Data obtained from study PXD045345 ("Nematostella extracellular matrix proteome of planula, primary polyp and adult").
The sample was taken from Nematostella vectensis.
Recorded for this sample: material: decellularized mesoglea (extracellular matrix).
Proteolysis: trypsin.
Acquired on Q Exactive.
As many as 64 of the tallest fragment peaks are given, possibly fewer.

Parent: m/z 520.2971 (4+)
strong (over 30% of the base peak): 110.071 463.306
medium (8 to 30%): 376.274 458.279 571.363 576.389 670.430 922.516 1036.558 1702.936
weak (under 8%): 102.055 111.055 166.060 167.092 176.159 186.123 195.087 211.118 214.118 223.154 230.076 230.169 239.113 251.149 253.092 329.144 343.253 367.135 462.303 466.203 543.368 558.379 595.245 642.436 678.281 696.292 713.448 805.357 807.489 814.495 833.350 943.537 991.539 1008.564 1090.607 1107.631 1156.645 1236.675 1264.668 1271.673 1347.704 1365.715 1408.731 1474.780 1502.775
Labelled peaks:
y1 376.274
y2 463.306
y3 576.389
y4 713.448
y5 814.495
y6 943.537
y8 1156.645
y9 1271.673
y10 1408.731
b1 343.253
b2 458.279
b3 571.363
b4 670.430
b5 807.489
b6 922.516
b7 1036.558
b9 1264.668
b10 1365.715
b11 1502.775
y2-H2O²⁺ 223.154
y3-H2O 558.379
b10-H2O 1347.704
a3 543.368
a4 642.436
a7 1008.564
a9 1236.675
a11 1474.780
int(NV-CO) 186.123
int(TH-CO) 211.118
int(NV) 214.118
int(DN) 230.076
int(TH) 239.113
int(HL) 251.149
int(HD) 253.092
int(DNV) 329.144
int(HDN) 367.135
int(VHDN) 466.203
immonium E 102.055
immonium H 110.071
tag ion 230.169
Proposed peptide: [TMT6plex]-IDLVHDNVETHLSK[TMT6plex]
Probability correct: 0.99
Other possibilities: none
PTMs: a TMT 6/10/11-plex tag on the N-terminus and a TMT 6/10/11-plex tag on K14 | Explained intensity: 91% | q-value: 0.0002 | From protein: Tektin (NEMVEDRAFT_v1g229523, A7S6M2) | Species: Nematostella vectensis | Order not fixed by the main ion series: none